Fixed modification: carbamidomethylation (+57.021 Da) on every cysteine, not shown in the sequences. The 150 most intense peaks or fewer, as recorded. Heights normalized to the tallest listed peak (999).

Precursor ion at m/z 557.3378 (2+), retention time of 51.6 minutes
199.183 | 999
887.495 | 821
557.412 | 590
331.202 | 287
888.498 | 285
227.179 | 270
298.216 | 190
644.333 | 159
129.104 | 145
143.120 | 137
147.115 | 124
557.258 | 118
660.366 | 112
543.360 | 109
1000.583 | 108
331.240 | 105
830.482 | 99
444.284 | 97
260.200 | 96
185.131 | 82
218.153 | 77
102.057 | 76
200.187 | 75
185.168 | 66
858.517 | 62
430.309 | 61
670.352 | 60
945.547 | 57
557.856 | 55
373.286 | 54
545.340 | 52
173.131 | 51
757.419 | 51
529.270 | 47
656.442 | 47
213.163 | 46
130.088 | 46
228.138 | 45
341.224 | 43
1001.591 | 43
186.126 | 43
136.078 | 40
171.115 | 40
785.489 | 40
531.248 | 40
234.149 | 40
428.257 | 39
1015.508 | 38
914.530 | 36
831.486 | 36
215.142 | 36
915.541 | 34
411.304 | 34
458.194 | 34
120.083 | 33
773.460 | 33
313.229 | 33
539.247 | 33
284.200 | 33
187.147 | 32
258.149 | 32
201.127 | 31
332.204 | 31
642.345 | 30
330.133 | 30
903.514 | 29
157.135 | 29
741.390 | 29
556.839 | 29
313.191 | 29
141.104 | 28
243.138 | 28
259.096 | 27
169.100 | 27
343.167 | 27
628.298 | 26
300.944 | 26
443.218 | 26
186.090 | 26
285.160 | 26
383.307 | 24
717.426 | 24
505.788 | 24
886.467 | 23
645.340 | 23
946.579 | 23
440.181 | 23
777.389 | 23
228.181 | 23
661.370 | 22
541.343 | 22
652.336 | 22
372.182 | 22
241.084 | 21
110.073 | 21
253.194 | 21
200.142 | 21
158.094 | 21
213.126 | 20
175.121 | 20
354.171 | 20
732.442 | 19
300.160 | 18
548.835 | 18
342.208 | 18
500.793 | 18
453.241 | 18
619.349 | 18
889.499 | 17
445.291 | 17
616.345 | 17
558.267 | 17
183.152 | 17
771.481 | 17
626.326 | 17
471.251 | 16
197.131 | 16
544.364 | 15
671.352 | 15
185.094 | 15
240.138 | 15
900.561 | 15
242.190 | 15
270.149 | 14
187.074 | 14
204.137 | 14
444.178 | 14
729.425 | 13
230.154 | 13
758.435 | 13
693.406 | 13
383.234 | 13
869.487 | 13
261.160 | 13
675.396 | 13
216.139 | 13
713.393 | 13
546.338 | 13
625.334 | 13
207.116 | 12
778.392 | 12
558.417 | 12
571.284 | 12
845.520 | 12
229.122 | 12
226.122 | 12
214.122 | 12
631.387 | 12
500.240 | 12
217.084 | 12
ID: LLGGIDDVIAK (confidence 0.99)
Modified residues: none; Elemental formula: C50H88N12O16; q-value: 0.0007; Source protein: ATP synthase subunit beta (atpD, A0A2X0QPK8)
Assigned peaks: y(1) 147.12, y(2) 218.15, y(3) 331.24, y(4) 430.31, y(5) 545.34, y(6) 660.37, y(8) 830.48, y(9) 887.50, y(10) 1000.58, y(10)(2+) 500.79, b(2) 227.18, b(3) 284.20, b(4) 341.22, y(1)-18 129.10, y(1)-17 130.09, y(2)-18 200.14, y(2)-17 201.13, y(3)-18 313.23, y(9)-18 869.49, a(2) 199.18, internal-LG-28 143.12, internal-IA-28 157.14, internal-LG 171.12, internal-IA 185.13, internal-VI-28 185.17, internal-VI 213.16, internal-LGG 228.14, internal-ID 229.12, internal-DDV 330.13, internal-GGID 343.17, internal-IDDV 443.22, a(2) isotope 200.19, b(2) isotope 228.18, y(5) isotope 546.34, y(6) isotope 661.37, y(8) isotope 831.49, y(9) isotope 888.50, y(9) 2nd isotope 889.50, y(10) isotope 1001.59
Likely also present: SEKGELIEEIVLPSK, charge 3, m/z 557.65; its peaks: b(2) 217.08, y(2) 234.15, y(3) 331.20, b(5) 531.25, y(5) 543.36, b(6) 644.33, y(6) 656.44, b(7) 757.42, y(7) 785.49, b(8) 886.47, y(8) 914.53, b(9) 1015.51

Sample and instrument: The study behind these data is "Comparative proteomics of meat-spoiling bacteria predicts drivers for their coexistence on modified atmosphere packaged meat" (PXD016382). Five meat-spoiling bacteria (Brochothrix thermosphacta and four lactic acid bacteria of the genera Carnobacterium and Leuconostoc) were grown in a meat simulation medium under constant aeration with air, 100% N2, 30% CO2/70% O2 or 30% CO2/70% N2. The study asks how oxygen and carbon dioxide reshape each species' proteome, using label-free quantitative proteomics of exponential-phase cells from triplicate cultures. The sample: material: bacterial cells; medium: meat simulation medium; time: exponential growth phase. Proteolytic enzyme: trypsin. Mass spectrometer Q Exactive HF-X, fragmentation HCD.